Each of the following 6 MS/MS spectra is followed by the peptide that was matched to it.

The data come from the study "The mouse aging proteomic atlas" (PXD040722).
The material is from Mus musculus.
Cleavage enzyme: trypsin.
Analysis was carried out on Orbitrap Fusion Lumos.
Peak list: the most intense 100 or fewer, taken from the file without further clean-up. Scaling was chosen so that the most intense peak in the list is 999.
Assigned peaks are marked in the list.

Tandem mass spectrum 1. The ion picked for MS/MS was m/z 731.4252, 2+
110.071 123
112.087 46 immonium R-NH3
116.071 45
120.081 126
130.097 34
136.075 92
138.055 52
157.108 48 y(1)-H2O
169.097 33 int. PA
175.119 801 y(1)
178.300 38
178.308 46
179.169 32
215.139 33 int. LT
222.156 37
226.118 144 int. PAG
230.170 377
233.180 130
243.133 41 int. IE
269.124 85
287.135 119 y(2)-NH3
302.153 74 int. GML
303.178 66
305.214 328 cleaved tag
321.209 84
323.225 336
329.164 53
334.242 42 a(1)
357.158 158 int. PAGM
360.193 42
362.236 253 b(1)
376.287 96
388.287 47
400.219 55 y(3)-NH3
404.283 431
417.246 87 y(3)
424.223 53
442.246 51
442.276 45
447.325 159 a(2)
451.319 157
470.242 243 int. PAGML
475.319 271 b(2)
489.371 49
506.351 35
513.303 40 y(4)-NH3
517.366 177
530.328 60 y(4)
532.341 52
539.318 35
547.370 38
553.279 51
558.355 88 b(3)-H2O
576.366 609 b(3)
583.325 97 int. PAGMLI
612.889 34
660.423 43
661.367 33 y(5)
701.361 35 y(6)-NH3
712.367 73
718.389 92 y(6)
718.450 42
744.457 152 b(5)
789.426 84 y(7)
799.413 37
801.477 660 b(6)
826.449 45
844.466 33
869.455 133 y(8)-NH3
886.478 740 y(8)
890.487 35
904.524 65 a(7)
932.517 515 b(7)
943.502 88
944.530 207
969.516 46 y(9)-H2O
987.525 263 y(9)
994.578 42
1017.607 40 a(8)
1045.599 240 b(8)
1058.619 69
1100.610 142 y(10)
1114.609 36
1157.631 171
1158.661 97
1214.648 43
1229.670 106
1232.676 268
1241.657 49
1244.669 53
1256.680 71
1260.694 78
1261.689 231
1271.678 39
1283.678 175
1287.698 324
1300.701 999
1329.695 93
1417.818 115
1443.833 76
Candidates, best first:
#1 [+304.2071]-GLTPAGMLIER - 99%
Bond coverage: 9 of 10; Source protein: Laminin subunit beta-3 (Lamb3, Q61087); Species: Mus musculus; Neutral mass: 1460.836 Da

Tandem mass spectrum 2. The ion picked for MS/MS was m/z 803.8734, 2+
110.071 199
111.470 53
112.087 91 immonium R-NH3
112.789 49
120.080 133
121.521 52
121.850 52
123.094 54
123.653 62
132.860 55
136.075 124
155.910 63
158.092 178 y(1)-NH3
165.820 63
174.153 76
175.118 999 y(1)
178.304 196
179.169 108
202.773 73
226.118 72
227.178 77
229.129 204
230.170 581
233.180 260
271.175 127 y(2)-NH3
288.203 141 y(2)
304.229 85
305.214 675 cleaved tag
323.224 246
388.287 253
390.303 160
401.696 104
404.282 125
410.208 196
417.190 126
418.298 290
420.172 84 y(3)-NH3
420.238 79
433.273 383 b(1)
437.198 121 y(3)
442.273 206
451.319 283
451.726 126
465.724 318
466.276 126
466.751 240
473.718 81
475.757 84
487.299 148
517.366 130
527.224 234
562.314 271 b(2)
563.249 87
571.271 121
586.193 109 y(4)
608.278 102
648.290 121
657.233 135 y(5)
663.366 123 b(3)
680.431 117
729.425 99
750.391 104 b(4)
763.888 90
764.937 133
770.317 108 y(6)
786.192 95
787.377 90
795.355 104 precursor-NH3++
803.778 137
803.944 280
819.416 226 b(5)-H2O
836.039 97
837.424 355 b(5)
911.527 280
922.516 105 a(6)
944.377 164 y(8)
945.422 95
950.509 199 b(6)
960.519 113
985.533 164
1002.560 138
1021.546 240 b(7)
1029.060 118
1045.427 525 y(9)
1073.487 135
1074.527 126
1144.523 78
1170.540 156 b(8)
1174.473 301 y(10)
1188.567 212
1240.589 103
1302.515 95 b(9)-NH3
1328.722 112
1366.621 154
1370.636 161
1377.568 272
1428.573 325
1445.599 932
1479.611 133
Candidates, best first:
#1 [+304.2071]-QETSSLAC[+45.9877]C[+45.9877]LR - 90%
Source protein: Brefeldin A-inhibited guanine nucleotide-exchange protein 2 (Arfgef2, A2A5R2); Species: Mus musculus; Neutral mass: 1605.732 Da

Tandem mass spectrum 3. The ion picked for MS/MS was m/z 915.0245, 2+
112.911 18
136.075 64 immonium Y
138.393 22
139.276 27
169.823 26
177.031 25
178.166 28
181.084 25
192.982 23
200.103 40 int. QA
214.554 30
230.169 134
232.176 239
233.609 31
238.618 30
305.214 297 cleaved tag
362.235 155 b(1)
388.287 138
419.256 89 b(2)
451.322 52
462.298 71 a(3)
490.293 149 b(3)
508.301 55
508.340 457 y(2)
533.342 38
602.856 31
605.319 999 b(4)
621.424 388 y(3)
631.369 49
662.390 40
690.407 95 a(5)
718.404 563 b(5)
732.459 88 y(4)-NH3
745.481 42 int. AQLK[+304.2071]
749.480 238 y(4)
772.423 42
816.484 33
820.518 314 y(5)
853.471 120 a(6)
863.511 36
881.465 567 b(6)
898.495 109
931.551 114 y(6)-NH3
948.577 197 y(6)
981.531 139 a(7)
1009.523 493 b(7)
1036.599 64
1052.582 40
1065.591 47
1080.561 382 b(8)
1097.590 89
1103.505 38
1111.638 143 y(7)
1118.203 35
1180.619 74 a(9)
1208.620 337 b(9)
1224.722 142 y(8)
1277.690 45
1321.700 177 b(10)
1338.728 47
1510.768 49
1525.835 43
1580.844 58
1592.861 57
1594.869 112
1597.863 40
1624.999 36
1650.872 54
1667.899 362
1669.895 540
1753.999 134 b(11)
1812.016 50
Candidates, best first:
#1 [+304.2071]-GGADLYQAQLK[+304.2071]G - 99%
Bond coverage: 11 of 11; Neutral mass: 1828.034 Da

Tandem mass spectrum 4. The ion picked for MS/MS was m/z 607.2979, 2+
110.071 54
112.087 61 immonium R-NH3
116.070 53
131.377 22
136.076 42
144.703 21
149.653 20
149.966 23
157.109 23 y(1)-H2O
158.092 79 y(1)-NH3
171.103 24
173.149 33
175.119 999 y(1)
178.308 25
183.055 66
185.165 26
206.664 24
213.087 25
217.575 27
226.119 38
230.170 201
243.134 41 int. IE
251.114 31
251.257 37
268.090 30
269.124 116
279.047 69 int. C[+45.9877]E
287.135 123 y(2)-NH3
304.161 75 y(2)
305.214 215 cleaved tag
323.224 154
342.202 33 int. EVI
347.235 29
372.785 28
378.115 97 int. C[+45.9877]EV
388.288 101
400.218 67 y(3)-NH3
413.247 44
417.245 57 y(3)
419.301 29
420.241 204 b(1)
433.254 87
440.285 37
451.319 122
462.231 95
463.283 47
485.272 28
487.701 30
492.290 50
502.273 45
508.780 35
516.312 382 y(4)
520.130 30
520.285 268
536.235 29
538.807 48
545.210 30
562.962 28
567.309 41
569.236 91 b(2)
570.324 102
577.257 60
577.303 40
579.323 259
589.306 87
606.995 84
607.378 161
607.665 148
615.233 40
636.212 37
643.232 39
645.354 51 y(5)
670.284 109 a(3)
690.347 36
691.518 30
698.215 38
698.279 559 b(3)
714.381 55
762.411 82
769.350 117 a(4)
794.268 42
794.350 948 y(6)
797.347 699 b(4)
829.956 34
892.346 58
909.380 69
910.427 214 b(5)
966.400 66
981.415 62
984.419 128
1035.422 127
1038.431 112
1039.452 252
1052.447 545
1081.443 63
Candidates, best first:
#1 [+304.2071]-DC[+45.9877]EVIER - 90%
Source protein: Dynamin-1-like protein (Dnm1l, Q8K1M6); Species: Mus musculus; Neutral mass: 1212.581 Da

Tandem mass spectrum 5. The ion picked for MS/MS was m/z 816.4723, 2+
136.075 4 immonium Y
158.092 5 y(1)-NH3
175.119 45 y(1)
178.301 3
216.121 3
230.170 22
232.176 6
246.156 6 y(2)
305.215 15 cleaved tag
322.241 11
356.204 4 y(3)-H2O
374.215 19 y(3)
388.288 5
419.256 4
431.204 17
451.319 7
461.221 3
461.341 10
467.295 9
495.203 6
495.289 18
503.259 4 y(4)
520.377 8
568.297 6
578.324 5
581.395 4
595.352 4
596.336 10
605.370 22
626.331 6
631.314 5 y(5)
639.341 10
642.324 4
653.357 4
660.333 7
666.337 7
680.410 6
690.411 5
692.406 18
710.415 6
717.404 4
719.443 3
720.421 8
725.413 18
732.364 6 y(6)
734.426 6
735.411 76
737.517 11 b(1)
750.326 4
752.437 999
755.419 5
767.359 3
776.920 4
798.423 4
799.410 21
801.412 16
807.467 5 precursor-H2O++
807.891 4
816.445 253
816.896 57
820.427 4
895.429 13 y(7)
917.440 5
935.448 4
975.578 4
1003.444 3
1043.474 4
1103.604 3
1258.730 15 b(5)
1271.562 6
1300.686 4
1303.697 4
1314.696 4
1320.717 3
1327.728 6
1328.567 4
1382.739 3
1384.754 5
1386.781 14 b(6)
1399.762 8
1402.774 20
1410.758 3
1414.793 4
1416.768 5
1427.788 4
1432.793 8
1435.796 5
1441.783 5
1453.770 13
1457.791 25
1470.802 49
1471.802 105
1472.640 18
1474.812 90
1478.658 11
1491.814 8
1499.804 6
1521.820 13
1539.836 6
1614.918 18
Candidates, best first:
#1 [+304.2071]-K[+304.2071]YTQEQAR - 90%
Bond coverage: 7 of 7; Source protein: SPARC-related modular calcium-binding protein 2 (Smoc2, Q8CD91); Species: Mus musculus; Neutral mass: 1630.930 Da

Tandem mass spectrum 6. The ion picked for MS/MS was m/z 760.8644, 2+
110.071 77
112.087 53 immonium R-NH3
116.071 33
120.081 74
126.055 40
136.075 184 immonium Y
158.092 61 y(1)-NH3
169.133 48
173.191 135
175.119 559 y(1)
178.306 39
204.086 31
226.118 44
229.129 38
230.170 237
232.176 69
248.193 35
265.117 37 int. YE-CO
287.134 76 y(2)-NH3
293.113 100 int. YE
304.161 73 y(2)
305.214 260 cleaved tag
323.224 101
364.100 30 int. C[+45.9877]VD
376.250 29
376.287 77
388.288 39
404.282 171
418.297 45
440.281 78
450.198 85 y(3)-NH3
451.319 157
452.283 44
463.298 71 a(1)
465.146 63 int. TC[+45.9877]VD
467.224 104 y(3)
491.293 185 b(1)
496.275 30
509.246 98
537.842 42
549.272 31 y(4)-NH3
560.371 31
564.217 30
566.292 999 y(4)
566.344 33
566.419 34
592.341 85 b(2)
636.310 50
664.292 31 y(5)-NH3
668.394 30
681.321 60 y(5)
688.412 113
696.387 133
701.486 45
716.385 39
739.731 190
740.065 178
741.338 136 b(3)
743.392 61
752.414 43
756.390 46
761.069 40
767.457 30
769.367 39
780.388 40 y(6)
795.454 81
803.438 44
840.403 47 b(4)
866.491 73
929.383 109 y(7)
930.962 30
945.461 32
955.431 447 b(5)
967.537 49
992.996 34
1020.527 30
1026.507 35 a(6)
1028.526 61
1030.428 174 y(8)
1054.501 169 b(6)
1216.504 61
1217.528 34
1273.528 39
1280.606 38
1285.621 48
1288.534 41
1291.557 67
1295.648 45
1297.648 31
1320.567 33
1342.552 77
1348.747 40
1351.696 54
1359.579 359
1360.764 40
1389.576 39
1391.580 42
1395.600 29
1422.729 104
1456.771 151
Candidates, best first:
#1 [+304.2071]-WTC[+45.9877]VDVYER - 90%
Source protein: TSC22 domain family protein 4 (Tsc22d4, Q9EQN3); Species: Mus musculus; Neutral mass: 1519.714 Da